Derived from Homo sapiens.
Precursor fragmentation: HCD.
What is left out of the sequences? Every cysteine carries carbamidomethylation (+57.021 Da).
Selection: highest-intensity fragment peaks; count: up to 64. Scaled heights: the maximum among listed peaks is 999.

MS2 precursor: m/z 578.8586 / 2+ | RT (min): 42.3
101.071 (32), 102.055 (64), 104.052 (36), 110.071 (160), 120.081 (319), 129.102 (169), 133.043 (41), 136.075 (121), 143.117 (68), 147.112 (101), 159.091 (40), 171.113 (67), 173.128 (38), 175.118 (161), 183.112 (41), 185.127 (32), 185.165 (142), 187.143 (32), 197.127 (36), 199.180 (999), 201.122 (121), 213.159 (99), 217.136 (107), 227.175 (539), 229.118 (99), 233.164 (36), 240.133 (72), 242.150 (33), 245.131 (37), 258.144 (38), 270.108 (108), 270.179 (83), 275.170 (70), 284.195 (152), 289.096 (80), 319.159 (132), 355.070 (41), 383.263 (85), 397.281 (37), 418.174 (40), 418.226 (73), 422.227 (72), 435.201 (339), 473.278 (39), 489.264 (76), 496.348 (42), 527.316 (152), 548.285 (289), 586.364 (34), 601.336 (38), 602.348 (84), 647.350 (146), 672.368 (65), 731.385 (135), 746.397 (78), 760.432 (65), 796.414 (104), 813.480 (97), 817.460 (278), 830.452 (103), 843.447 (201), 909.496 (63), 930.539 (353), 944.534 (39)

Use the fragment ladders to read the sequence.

Precursor m/z 578.8586 at 2+ works out to 1155.703 Da neutral mass.

y series, C-terminal end first, starting from the mass of water plus a proton (19.018):
y1 147.112: +128.094 = K
y2 275.170: +128.058 = Q
y3 435.201: +160.031 = C(+57.02)
y4 548.285: +113.084 = L/I
y5 647.350: +99.065 = V
y6 760.432: +113.082 = L/I
y7 817.460: +57.028 = G
y8 930.539: +113.079 = L/I
From the last y ion to the intact peptide (MH+): 226.17 = perhaps L/I + L/I

b series, read from the N-terminus, starting from a proton (1.007):
b2 227.175: +226.168 = perhaps L/I + L/I
b4 397.281: +170.106 = a gap that may be A + V, or G + L/I (this step gives no order)

These singly charged ions give only part of the sequence: <226.168>LGLVLCQK. I and L are not distinguished.

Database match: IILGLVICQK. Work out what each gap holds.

Gap 226.168 -> II (226.168)
Peptide mass: 1155.705 Da (calculated).

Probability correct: 99%
Interpreted peaks: 147.112: y1, 275.170: y2, 435.201: y3, 548.285: y4, 647.350: y5, 760.432: y6, 817.460: y7, 930.539: y8, 227.175: b2, 397.281: b4, 129.102: y1-H2O, 258.144: y2-NH3, 418.174: y3-NH3, 199.180: a2, 143.117: int LG-CO, 171.113: int LG, 185.165: int LV-CO, 213.159: int LV, 270.179: int GLV, 284.195: int ILG, 289.096: int CQ, 383.263: int LGLV, 101.071: imm(Q), 133.043: imm(C(cam))